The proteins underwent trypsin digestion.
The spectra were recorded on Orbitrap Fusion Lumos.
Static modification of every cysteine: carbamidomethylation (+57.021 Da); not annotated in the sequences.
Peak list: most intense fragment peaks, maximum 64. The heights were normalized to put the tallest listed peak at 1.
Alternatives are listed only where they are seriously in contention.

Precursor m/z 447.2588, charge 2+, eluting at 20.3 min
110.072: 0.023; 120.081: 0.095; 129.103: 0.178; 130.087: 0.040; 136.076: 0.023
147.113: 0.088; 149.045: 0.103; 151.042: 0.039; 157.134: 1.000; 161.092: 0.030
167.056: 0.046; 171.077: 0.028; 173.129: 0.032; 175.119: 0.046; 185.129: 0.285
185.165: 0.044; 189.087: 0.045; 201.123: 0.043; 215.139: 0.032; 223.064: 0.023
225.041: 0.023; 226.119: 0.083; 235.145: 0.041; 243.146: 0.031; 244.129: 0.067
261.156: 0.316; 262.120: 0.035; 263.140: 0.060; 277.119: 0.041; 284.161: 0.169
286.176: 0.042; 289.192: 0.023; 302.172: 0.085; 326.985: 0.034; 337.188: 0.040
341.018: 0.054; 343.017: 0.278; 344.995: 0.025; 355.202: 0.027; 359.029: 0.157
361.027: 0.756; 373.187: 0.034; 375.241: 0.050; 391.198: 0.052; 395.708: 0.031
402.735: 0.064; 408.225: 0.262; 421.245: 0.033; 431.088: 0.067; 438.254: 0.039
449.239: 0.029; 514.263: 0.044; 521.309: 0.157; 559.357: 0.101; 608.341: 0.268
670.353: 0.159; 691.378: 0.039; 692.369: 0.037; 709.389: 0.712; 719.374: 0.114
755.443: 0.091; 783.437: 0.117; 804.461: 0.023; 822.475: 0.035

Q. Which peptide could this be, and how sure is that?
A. ALTSLFNK
Estimated confidence: secure
Other candidates: -

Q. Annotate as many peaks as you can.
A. 157.134 a2; 709.389 y6; 261.156 y2; 185.129 b2; 608.341 y5; 408.225 y3; 129.103 y1-18; 284.161 internal LTS-18; 521.309 y4; 120.081 Imm-F; 147.113 y1; 302.172 internal LTS; 244.129 y2-17; 402.735 y7-18^2; 391.198 y3-17; 189.087 internal TS; 201.123 internal SL; 286.176 b3; 130.087 y1-17; 438.254 p-18^2; 691.378 y6-18; 692.369 y6-17; 262.120 internal FN; 822.475 y7; 215.139 internal LT; 173.129 internal SL-28; 243.146 y2-18; 161.092 internal TS-28; 449.239 internal TSLF; 171.077 internal TS-18; 355.202 y6^2; 804.461 y7-18
Apparently also in the isolation window: LREDVGLLATVR, 3+, precursor 447.93. Ions: 175.119 y1; 514.263 b4; 559.357 y5; 670.353 b6; 783.437 b7